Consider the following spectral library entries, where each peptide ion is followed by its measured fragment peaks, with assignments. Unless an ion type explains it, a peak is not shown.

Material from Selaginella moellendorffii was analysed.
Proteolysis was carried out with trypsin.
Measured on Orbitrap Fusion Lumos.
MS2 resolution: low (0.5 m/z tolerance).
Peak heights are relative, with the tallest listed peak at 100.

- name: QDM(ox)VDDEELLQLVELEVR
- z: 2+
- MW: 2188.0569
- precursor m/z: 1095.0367
m/z (Th)|I(rel)|Ion
516.5|23|y4
645.5|75|y5
646.5|32|y5+i
702.5|19|b6-H2O
744.6|57|y6
857.7|60|y7
858.7|22|y7+i
961.5|36|b8-NH3
978.5|19|b8
985.8|100|y8
986.9|54|y8+i
1086.4|23|precursor-H2O(2+)
1187.8|19|b10-NH3
1204.8|27|b10
1212.0|45|y10
1213.0|25|y10+i
1341.0|50|y11
1342.0|17|y11+i
1470.2|31|y12
1545.1|32|b13
1546.0|24|b13+i
1585.2|19|y13
1586.3|19|y13+i
1700.2|29|y14
1701.2|17|y14+i
$$$$
Estimated probability: 99%

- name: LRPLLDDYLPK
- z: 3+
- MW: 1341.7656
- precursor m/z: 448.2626
m/z (Th)|I(rel)|Ion
297.3|31|b5(2+)
354.8|15|b6(2+)
357.3|11|y3
375.7|10|y6(2+)
412.3|8|b7(2+)
432.2|100|y7(2+)
480.4|23|b4
520.6|30|y4
521.5|6|y4+i
537.6|11|y9(2+)
550.7|16|b9(2+)
593.5|13|b5
635.6|16|y5
636.5|6|y5+i
750.5|56|y6
751.5|21|y6+i
$$$$
Estimated probability: 99%

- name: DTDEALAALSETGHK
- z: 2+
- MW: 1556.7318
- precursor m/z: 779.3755
m/z (Th)|I(rel)|Ion
645.5|15|b6
658.5|36|y6
659.4|18|y6+i
770.7|100|precursor-H2O(2+)
771.6|58|y7
842.8|22|y8
913.7|27|y9
$$$$
Estimated probability: 98%

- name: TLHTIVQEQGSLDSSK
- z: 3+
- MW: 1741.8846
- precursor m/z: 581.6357
m/z (Th)|I(rel)|Ion
461.9|26|b8(2+)
476.0|21|y9(2+)
526.0|83|b9(2+)
549.3|22|y5
636.6|20|y6
665.6|27|b6
693.4|100|y7
694.4|31|y7+i
793.7|43|b7
950.6|29|y9
$$$$
Estimated probability: 99%